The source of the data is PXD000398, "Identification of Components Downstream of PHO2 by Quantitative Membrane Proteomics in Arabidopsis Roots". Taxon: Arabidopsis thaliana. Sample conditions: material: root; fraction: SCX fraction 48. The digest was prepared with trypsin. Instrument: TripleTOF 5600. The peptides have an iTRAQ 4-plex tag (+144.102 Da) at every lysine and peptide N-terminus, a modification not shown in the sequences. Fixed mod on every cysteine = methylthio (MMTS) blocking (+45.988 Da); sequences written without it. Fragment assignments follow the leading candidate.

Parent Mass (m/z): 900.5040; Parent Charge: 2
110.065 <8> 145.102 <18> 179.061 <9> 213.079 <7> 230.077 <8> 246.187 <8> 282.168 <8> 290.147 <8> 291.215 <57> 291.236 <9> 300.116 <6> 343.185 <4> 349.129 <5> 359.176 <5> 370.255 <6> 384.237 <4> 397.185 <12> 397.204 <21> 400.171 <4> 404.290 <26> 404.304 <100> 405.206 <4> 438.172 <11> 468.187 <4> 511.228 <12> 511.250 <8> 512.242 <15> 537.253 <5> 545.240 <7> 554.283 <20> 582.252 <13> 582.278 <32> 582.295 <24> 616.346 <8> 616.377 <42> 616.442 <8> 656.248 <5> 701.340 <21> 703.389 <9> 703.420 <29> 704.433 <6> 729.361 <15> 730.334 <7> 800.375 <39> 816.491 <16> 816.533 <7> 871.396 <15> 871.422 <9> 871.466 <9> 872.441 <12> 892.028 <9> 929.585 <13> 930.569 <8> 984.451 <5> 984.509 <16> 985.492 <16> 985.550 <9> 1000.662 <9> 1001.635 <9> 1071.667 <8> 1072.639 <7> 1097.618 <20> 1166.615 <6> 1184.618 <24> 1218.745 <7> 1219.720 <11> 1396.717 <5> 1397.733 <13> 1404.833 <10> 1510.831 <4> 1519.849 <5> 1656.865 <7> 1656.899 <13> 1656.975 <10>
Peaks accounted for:
ion	m/z
y1	291.215
y2	404.304
y4	616.377
y5	703.420
y6	816.491
y7	929.585
y9	1071.667
y10	1218.745
b1	282.168
b3	511.228
b4	582.278
b6	800.375
b7	871.422
b8	984.509
b10	1184.618
b12	1396.717
b10-H2O	1166.615
a4	554.283
int DN	230.077
Peptide call: HDNAFAALLSPDIK (99%)
Elemental formula: C76[13C]6H130N20[15N]2O23; Error: +6.3 ppm; Matched intensity: 45%; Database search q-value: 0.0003; Measured neutral mass: 1798.993 Da